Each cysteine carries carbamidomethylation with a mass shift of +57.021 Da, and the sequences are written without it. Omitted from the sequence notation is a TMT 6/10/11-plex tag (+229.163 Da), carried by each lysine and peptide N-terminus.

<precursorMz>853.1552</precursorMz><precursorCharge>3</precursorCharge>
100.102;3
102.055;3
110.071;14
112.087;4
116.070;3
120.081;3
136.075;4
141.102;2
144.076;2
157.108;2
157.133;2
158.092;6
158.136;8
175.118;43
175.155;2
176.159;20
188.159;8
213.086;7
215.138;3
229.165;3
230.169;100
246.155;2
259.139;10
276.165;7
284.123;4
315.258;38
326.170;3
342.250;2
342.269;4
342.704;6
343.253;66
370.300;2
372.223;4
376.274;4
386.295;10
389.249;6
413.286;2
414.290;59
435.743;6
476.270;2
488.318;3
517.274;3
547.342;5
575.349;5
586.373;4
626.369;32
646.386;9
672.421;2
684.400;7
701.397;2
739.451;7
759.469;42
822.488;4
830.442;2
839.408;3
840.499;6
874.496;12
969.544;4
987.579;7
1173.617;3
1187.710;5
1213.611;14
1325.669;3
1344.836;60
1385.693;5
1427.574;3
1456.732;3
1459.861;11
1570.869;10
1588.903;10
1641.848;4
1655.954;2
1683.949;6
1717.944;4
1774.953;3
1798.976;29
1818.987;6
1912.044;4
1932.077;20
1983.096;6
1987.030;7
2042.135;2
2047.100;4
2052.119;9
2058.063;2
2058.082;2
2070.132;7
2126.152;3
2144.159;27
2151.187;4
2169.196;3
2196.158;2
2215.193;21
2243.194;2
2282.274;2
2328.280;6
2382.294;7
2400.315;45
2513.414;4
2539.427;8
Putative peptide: IAPDLTEEDKIDIASVITR (confident)
Chemical formula: C107[13C]8H195N25[15N]2O37 | Share of listed intensity explained: 77% | Cleavages seen: 18 of 18 | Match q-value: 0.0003 | Protein match: Dihydroorotate dehydrogenase (quinone), mitochondrial (NEMVEDRAFT_v1g171857, A7SLG1) | Residues: 254-272 | Species: Nematostella vectensis | Measured neutral mass: 2556.444 Da | Residues the ladder does not order: none
Fragment ions: 102.055 (immonium E), 112.087 (immonium R-NH3), 157.108 (y1-H2O), 158.092 (y1-NH3), 175.118 (y1), 213.086 (internal PD), 215.138 (internal LT), 230.169 (tag ion), 259.139 (y2-NH3), 276.165 (y2), 284.123 (internal APD), 315.258 (a1), 326.170 (internal PDL), 343.253 (b1), 372.223 (y3-NH3), 386.295 (a2), 389.249 (y3), 414.290 (b2), 488.318 (y4), 575.349 (y5), 586.373 (internal DKI), 626.369 (b4), 646.386 (y6), 701.397 (internal DKID), 739.451 (b5), 759.469 (y7), 822.488 (b6-H2O), 840.499 (b6), 874.496 (y8), 969.544 (b7), 987.579 (y9), 1213.611 (b9), 1344.836 (y10), 1459.861 (y11), 1570.869 (b10), 1588.903 (y12), 1655.954 (a11), 1683.949 (b11), 1717.944 (y13), 1798.976 (b12), 1818.987 (y14), 1912.044 (b13), 1932.077 (y15), 1983.096 (b14), 2042.135 (a15), 2047.100 (y16), 2052.119 (b15-H2O), 2070.132 (b15), 2126.152 (y17-H2O), 2144.159 (y17), 2151.187 (b16-H2O), 2169.196 (b16), 2215.193 (y18), 2282.274 (b17)

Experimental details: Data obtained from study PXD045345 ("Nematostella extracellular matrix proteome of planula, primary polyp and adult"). Organism: Nematostella vectensis. Sample details: material: decellularized mesoglea (extracellular matrix). Enzymatic digestion was performed using trypsin. Spectra were acquired on Q Exactive.